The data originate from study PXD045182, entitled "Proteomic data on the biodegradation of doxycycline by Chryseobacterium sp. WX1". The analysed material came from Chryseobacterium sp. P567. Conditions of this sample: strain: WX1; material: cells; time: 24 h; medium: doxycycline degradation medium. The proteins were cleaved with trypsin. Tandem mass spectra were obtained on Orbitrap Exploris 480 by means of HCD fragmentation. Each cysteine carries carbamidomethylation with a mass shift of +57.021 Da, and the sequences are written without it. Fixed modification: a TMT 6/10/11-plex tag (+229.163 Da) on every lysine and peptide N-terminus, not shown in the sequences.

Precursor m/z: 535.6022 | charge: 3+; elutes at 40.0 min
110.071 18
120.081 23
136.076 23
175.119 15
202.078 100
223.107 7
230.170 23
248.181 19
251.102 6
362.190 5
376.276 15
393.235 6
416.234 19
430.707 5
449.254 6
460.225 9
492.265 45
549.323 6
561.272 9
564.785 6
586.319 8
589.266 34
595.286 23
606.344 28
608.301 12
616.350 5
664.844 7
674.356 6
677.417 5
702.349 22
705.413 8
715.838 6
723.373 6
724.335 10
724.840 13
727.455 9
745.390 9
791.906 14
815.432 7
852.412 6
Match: none found
Measured neutral mass: 1603.785 Da